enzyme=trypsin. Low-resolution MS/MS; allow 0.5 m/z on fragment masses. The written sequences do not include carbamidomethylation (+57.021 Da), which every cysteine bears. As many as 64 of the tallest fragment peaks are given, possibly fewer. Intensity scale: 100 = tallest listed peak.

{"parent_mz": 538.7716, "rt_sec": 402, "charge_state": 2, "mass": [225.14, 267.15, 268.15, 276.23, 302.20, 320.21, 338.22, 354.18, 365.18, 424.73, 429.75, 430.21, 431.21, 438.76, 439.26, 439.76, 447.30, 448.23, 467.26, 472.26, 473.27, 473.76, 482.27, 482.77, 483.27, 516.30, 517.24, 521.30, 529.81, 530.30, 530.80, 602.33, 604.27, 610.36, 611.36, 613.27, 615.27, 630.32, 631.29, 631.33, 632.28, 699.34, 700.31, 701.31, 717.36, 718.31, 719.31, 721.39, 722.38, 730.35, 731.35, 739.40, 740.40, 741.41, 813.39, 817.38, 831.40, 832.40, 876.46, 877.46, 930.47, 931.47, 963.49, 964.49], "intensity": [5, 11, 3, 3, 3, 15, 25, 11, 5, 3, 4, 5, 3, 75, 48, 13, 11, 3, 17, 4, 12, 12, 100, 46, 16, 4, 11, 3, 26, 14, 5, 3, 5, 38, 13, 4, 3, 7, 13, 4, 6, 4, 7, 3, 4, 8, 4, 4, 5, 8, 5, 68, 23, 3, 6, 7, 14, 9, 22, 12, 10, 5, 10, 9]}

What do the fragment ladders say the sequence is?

Taking the precursor at m/z 538.7716 with its charge of 2+, we get a neutral mass of 1075.529 Da.

Here is the y series, read from the C-terminus and starting from water plus a proton (19.018):
y ion 447.30: +428.28 = a gap (residues unknown)
y ion 610.36: +163.06 = Y
y ion 739.40: +129.04 = E
y ion 876.46: +137.06 = H
y ion 963.49: +87.03 = S
Last y -> MH+ (whole peptide): 113.05 = L/I

The b-ion series, read from the N-terminus, with a start of 1.007 (one proton):
b ion 338.22: +337.21 = a gap (residues unknown)
b ion 467.26: +129.04 = E
b ion 630.32: +163.06 = Y
b ion 717.36: +87.04 = S
b ion 831.40: +114.04 = N
b ion 930.47: +99.07 = V
Delta (MH+ - H2O - last b): 128.06 = K/Q

Peptide: ISHEYSNVK | calculated mass: 1075.530 Da. Note that the steps do not separate L from I or K from Q.

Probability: 99%
Marked peaks:
* 447.30 = y(4)
* 610.36 = y(5) +Y
* 739.40 = y(6) +E
* 876.46 = y(7) +H
* 438.76 = y(7)²⁺
* 963.49 = y(8) +S
* 482.27 = y(8)²⁺
* 338.22 = b(3) +ISH
* 467.26 = b(4) +E
* 630.32 = b(5) +Y
* 717.36 = b(6) +S
* 831.40 = b(7) +N
* 930.47 = b(8) +V
* 721.39 = y(6)-H2O
* 722.38 = y(6)-NH3
* 473.27 = y(8)-H2O²⁺
* 320.21 = b(3)-H2O
* 699.34 = b(6)-H2O
* 813.39 = b(7)-H2O
* 602.33 = a(5)
* 529.81 = parent-H2O²⁺
* 448.23 = y(4)+i
* 611.36 = y(5)+i
* 740.40 = y(6)+i
* 832.40 = b(7)+i
* 877.46 = y(7)+i
* 931.47 = b(8)+i